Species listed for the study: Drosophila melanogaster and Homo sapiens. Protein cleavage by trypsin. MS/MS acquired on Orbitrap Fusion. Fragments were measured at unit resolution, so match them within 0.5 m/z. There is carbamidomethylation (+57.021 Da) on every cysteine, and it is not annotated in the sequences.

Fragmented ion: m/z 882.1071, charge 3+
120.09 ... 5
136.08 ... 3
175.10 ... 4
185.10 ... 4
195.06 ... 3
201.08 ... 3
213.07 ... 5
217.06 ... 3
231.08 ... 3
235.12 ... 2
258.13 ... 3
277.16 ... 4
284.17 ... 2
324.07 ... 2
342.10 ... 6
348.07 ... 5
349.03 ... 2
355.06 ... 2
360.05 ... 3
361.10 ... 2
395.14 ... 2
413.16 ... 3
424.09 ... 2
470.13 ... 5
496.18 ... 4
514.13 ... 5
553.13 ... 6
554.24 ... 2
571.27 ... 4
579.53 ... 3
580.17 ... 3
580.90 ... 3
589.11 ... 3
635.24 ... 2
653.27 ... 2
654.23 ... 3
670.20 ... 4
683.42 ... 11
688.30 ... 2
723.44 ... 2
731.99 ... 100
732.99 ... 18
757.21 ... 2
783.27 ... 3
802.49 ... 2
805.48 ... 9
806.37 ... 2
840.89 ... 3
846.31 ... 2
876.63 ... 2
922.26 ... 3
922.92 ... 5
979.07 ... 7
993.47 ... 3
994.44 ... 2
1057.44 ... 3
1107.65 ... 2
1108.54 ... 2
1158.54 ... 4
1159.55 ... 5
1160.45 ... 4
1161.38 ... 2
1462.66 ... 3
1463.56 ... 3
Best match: ETEATGVLYAFPPCDFSTELLKR (confident, 99%)
Chemical formula: C119H182N28O38S | Error: +3.9 ppm | Explained intensity: 56% | Bonds covered: 11 of 22 | Taxon: Drosophila melanogaster | Neutral mass: 2643.299 Da | Stretches of unproven order: E1-T2, T5-G6, L8-Y9, P13-D15, F16-K22
Peak annotations: y1 at 175.10, y8 at 993.47, y11(2+) at 683.42, y12 at 1462.66, y12(2+) at 731.99, y13(2+) at 805.48, y14(2+) at 840.89, y16(2+) at 979.07, y19(2+) at 1107.65, b2 at 231.08, b3 at 360.05, b6 at 589.11, b7 at 688.30, b2-H2O at 213.07, b3-H2O at 342.10, b4-H2O at 413.16, b5-H2O at 514.13, b6-H2O at 571.27, imm(F) at 120.09, imm(Y) at 136.08, y8 M+1 at 994.44